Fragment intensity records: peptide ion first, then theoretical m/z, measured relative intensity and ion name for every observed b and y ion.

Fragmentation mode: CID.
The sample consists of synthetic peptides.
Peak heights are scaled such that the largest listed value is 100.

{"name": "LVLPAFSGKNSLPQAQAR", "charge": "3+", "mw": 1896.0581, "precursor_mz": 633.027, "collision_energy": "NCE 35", "peak_mz": [213.16, 326.24, 335.69, 374.21, 445.25, 494.33, 557.82, 573.31, 585.32, 614.36, 641.40, 670.36, 702.37, 726.91, 728.43, 737.89, 762.43, 786.42, 826.46, 842.96, 870.48, 892.49, 1114.63, 1227.71], "y": [8, 8, 24, 2, 4, 2, 7, 2, 2, 36, 2, 58, 4, 1, 2, 1, 2, 100, 2, 42, 2, 1, 1, 7], "ann": ["b2+", "b3+", "y6++", "y3+", "y4+", "b5+", "b11++", "y5+", "y11++", "b12++", "b6+", "y6+", "y13++", "b14++", "b7+", "y14++", "b15++", "y15++", "b16++", "y16++", "y8+", "y17++", "b11+", "b12+"]}

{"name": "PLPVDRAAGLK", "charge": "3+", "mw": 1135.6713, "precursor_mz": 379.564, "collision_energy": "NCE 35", "peak_mz": [211.14, 308.20, 463.77, 520.32], "y": [9, 1, 100, 2], "ann": ["b2+", "b3+", "y9++", "y10++"]}

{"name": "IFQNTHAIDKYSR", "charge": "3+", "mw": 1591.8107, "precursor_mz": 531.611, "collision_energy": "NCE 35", "peak_mz": [261.16, 262.15, 277.16, 389.22, 391.21, 425.21, 426.73, 495.26, 503.26, 520.76, 545.79, 553.31, 602.81, 604.31, 666.84, 668.34, 740.37, 741.37, 781.42, 852.46, 1040.52], "y": [11, 3, 2, 2, 2, 3, 2, 5, 3, 2, 5, 5, 27, 5, 100, 22, 55, 15, 1, 1, 1], "ann": ["b2+", "y2+", "y4++", "b3+", "y6++", "y3+", "y7++", "y8++", "b4+", "b9++", "y9++", "y4+", "y10++", "b5+", "y11++", "y5+", "y12++", "b6+", "y6+", "y7+", "b9+"]}